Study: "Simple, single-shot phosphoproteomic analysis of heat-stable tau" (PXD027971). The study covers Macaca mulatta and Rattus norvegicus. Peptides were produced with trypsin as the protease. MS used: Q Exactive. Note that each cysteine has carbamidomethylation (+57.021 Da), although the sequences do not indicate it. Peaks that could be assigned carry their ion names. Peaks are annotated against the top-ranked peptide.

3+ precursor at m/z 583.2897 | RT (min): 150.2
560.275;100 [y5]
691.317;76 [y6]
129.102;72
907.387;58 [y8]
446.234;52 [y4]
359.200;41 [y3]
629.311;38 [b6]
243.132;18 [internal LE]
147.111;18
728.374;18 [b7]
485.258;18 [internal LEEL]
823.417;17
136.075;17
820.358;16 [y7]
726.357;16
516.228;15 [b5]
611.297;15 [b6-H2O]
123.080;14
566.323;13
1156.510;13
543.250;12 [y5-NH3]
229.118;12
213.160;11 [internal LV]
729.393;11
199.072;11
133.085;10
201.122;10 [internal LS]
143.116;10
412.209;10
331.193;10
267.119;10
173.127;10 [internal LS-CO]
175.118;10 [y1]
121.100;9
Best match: SGLEELVLSEMNSPSR, very high
Theoretical neutral mass: 1746.8458 Da
Precursor mass error: +0.8 ppm
Matched intensity: 65%
Observed mass: 1746.847 Da